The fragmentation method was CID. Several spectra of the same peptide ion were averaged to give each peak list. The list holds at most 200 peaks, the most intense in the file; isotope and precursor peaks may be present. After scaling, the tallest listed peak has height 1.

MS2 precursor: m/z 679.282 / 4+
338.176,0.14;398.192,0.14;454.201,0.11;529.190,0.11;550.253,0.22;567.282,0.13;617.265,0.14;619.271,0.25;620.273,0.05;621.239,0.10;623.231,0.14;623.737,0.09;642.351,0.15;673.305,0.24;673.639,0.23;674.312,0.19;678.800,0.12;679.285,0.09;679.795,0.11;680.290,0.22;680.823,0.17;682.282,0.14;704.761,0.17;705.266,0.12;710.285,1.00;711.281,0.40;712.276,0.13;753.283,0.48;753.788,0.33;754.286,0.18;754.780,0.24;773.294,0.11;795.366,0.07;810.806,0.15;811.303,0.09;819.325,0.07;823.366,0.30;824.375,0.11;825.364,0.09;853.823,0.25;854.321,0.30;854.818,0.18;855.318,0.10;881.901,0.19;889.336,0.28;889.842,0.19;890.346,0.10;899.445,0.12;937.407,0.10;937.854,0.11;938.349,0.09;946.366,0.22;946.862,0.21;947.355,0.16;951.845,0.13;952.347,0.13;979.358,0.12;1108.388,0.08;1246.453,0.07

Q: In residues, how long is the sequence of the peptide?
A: Residue count: 22.

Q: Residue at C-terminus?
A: Lysine, symbol K.

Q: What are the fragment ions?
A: 338.176 b3 | 454.201 y3 | 550.253 b5 | 617.265 y4 | 623.231 y9²⁺ | 623.737 y9²⁺ 13C | 682.282 a6 | 704.761 y10²⁺ | 705.266 y10²⁺ 13C | 710.285 b6 | 711.281 b6 13C | 712.276 b6 13C2 | 753.283 y11²⁺ | 753.788 y11²⁺ 13C | 754.286 y11²⁺ 13C2 | 754.780 y11²⁺ 13C3 | 795.366 a7 | 819.325 y6 | 823.366 b7 | 824.375 b7 13C | 825.364 b7 13C2 | 853.823 y13²⁺ | 854.321 y13²⁺ 13C | 854.818 y13²⁺ 13C2 | 855.318 y13²⁺ 13C3 | 889.336 y14²⁺ | 889.842 y14²⁺ 13C | 890.346 y14²⁺ 13C2 | 937.407 b8 | 937.854 y15-NH3²⁺ | 938.349 y15-NH3²⁺ 13C | 946.366 y15²⁺ | 946.862 y15²⁺ 13C | 947.355 y15²⁺ 13C2 | 979.358 y7 | 1108.388 y8

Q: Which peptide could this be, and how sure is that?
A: TVHPDC[Carbamidomethyl]INASNPYHEC[Carbamidomethyl]SDYC[Carbamidomethyl]FK
Chance of being right: 99%

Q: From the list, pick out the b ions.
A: b3, b5, b6, b7 and b8.

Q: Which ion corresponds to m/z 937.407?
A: The ion observed at m/z 937.407 is b8. It represents the first 8 residues (TVHPDCIN), charge 1+.